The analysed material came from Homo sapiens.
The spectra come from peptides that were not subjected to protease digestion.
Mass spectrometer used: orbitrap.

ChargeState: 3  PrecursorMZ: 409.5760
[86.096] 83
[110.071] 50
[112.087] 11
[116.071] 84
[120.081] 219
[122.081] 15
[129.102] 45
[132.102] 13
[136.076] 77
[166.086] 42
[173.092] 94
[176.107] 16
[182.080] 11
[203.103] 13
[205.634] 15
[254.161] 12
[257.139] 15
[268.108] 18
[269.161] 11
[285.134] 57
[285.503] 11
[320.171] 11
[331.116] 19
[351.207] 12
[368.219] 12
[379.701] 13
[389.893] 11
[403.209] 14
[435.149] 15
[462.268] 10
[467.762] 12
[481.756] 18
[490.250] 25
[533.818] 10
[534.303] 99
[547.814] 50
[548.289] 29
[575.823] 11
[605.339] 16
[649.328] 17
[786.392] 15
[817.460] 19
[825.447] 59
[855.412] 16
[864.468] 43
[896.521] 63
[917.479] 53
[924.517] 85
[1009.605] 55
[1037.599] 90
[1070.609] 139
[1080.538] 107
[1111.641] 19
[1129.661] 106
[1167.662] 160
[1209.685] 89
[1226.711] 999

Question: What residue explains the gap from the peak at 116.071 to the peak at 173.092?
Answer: The distance between the peaks is 57.021, which fits the residue mass of glycine (G), 57.021.

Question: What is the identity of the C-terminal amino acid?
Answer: P, that is, proline.

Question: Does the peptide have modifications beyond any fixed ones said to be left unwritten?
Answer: None to report.

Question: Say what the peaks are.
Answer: y1 +P 116.071 | y2 +G 173.092 | y7 817.460 | y9 +PR 1070.609 | b2 +RP 254.161 | b3^2 +R 205.634 | b9 1111.641 | b6-NH3 825.447 | b7-NH3 924.517 | b7-H2O^2 462.268 | b8-NH3 1037.599 | b9-NH3^2 547.814 | p 1226.711 | imm L/I 86.096 | imm R-NH3 112.087 | imm F 120.081

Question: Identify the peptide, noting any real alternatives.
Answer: RPRFERVLGP
Chance of being right: 0.99

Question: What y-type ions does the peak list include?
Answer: y1, y2, y7 and y9.